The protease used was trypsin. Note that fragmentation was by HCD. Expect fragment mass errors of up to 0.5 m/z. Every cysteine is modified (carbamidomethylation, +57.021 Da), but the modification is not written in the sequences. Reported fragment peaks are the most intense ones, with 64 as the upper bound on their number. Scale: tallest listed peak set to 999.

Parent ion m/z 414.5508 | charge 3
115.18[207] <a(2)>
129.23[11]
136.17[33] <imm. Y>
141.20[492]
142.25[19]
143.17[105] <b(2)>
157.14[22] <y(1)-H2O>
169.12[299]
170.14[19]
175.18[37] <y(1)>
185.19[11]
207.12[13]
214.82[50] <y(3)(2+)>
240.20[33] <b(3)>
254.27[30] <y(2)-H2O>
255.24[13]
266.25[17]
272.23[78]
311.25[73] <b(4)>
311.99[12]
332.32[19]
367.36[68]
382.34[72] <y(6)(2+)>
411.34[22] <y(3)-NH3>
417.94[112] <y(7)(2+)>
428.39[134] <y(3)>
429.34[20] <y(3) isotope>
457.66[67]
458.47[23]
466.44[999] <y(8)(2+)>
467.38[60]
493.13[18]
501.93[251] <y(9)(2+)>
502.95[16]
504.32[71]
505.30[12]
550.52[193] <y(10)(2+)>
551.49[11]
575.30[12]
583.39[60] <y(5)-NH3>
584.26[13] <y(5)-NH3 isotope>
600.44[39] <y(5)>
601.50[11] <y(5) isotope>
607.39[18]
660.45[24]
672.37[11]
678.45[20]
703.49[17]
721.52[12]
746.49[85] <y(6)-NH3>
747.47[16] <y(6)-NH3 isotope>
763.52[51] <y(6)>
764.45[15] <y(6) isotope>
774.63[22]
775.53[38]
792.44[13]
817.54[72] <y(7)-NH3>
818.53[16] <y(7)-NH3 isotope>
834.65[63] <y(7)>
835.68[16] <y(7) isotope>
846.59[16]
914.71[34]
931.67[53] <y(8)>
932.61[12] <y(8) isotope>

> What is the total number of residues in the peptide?
The peptide is 12 residues long.

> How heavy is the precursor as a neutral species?
The expression (m/z − 1.00728) × 3 evaluates to 1240.631 Da.

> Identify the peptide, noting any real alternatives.
AAPAPAYGDRPR
Match confidence: very high, 99%

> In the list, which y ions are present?
y1, y3, y5, y6, y7, y8, y9 and y10.

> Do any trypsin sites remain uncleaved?
Missed cleavages: none.